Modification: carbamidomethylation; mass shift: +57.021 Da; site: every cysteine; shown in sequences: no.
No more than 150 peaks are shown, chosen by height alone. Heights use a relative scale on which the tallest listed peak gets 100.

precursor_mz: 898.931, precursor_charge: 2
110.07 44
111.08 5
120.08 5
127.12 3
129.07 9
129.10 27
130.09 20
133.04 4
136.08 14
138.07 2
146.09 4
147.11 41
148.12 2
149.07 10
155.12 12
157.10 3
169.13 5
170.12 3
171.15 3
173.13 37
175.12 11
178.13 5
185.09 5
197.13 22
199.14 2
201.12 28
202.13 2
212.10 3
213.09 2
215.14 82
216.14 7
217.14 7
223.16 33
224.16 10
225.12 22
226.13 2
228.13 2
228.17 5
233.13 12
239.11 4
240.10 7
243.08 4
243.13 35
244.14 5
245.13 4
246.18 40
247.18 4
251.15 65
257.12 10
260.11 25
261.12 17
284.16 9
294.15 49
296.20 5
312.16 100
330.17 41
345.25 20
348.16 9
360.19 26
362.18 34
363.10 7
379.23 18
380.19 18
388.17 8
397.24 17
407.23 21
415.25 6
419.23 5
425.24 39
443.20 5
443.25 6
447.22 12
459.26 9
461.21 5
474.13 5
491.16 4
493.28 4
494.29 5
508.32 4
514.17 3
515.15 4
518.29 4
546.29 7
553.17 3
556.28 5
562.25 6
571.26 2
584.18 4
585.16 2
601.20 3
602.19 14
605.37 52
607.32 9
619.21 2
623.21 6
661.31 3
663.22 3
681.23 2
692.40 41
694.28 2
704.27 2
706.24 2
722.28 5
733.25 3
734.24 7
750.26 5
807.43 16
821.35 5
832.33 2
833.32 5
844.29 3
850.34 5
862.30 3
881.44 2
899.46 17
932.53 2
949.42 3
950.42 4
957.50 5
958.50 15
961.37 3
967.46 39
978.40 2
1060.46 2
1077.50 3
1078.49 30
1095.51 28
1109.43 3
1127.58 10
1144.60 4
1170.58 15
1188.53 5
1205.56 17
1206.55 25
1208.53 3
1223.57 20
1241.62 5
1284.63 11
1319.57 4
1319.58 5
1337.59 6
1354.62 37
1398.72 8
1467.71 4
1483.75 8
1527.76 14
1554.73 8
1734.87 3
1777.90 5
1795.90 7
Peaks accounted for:
147.11 → y1 +K
246.18 → y2 +V
345.25 → y3 +V
605.37 → y5 +PY
692.40 → y6 +S
807.43 → y7 +D
967.46 → y8 +C
1095.51 → y9 +Q
1223.57 → y10 +Q
1354.62 → y11 +M
1467.71 → y12 +I
1554.73 → y13 +S
243.13 → b2 +EI
330.17 → b3 +S
443.25 → b4 +I
129.10 → y1-H2O
130.09 → y1-NH3
228.17 → y2-H2O
1077.50 → y9-H2O
1078.49 → y9-NH3
1205.56 → y10-H2O
1206.55 → y10-NH3
1337.59 → y11-NH3
225.12 → b2-H2O
312.16 → b3-H2O
425.24 → b4-H2O
556.28 → b5-H2O
215.14 → a2
415.25 → a4
157.10 → internal-SP-CO
171.15 → internal-VV-CO
173.13 → internal-IS-CO
185.09 → internal-SP
199.14 → internal-VV
201.12 → internal-IS
217.14 → internal-IM-CO
233.13 → internal-PY-CO
245.13 → internal-IM
257.12 → internal-QQ
260.11 → internal-MQ
261.12 → internal-PY
348.16 → internal-SPY
360.19 → internal-PYV
363.10 → internal-CDS
388.17 → internal-MQQ
447.22 → internal-SPYV
459.26 → internal-PYVV
491.16 → internal-QCDS
133.04 → imm(C(cam))
136.08 → imm(Y)
148.12 → y1 iso1
202.13 → internal-IS iso1
216.14 → a2 iso1
226.13 → b2-H2O iso1
244.14 → b2 iso1
247.18 → y2 iso1
ID: EISIMQQCDSPYVVK
Chance of being right: 99%
PTMs: only the fixed ones
Matched intensity: 59%
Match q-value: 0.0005
Observed mass: 1795.847 Da

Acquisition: The study covers Spodoptera frugiperda and Trichoplusia ni. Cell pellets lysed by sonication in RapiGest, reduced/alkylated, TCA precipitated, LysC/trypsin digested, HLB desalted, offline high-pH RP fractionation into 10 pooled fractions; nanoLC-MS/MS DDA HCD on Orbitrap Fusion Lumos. The protease here was trypsin. Charge deconvolution was applied to those fragments whose charge was readable.